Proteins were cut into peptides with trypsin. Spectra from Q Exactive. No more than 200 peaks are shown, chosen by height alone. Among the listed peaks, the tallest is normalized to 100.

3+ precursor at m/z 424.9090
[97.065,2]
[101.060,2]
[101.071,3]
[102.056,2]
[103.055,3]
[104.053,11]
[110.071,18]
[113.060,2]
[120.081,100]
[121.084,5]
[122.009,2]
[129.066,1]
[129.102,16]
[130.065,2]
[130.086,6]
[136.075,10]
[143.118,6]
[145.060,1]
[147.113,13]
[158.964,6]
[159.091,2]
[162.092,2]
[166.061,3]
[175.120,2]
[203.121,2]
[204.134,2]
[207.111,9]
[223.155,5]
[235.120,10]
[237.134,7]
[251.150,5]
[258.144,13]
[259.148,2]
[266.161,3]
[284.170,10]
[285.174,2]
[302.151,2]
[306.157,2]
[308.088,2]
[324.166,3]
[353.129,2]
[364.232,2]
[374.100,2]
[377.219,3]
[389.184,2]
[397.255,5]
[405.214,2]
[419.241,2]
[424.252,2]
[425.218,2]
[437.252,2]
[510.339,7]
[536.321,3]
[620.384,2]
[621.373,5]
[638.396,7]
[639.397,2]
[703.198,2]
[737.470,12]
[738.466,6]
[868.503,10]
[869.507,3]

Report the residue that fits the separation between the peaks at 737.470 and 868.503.
Subtraction gives 131.033, which matches the residue mass of methionine (M) (131.040).

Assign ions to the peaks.
m/z 101.071: Imm-Q
m/z 104.053: Imm-M
m/z 110.071: Imm-H
m/z 120.081: Imm-F
m/z 121.084: Imm-F isotope
m/z 129.102: y1-H2O+
m/z 130.086: y1-NH3+
m/z 145.060: int. SG
m/z 147.113: y1+
m/z 207.111: a2+
m/z 223.155: int. LH-CO
m/z 251.150: int. LH
m/z 258.144: int. SGL
m/z 259.148: int. SGL isotope
m/z 266.161: y2-H2O+
m/z 284.170: y2+
m/z 285.174: y2+ isotope
m/z 302.151: int. GLM
m/z 364.232: int. LLH
m/z 377.219: a4+
m/z 389.184: int. SGLM
m/z 397.255: y3+
m/z 405.214: b4+
m/z 510.339: y4+
m/z 621.373: y5-NH3+
m/z 638.396: y5+
m/z 639.397: y5+ isotope
m/z 737.470: y6+
m/z 868.503: y7+
m/z 869.507: y7+ isotope

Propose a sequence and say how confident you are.
FSGLMVQLLHK (confidence 99%)